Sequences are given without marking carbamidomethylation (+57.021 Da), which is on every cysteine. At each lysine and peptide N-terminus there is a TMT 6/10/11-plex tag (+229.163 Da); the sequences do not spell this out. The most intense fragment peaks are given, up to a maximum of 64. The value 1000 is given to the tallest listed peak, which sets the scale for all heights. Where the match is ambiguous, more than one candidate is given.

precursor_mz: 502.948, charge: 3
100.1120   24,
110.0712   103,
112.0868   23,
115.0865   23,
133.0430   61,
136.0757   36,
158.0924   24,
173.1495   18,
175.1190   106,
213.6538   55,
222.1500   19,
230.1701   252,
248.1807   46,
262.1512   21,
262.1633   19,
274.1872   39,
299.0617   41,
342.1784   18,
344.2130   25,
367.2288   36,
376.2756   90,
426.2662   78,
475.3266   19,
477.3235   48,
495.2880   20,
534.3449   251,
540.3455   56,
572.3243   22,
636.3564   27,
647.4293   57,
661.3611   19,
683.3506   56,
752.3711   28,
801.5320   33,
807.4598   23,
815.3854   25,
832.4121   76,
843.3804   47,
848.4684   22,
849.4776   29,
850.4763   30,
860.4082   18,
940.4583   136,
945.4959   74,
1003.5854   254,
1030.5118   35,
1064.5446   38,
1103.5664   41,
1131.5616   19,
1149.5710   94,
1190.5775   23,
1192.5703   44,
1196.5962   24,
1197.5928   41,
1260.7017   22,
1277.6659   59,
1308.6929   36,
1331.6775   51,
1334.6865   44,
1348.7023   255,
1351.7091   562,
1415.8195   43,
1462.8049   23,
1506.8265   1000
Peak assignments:
ion	m/z
p	1506.8265
tag ion	230.1701
y3	534.3449
y1	376.2756
b2-NH3	426.2662
a5	832.4121
imm(C(cam))	133.0430
y4	647.4293
b3	540.3455
b4-NH3	683.3506
y2	477.3235
b5-NH3	843.3804
a8	1103.5664
y7	1064.5446
b7	1030.5118
imm(R-NH3)	112.0868
y5	807.4598
b3-NH3 2+	262.1633
b2 2+	222.1500
b8	1131.5616
b5	860.4082
b4-NH3 2+	342.1784
Peptide: GRPCCIGTK
Match confidence: 0.99
Modified residues: only the fixed ones | Observed mass: 1505.822 Da

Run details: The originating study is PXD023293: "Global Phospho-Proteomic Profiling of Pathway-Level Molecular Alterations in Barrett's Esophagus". The sample was taken from Homo sapiens. Sample conditions: material: esophageal biopsy; multiplexed: Barrett's esophagus, paired adjacent normal and non-Barrett's control biopsies. The enzyme used for digestion was trypsin. The measurements were made on Q Exactive HF-X. Processing: isotope clusters collapsed and converted to charge 1; other peaks left as measured.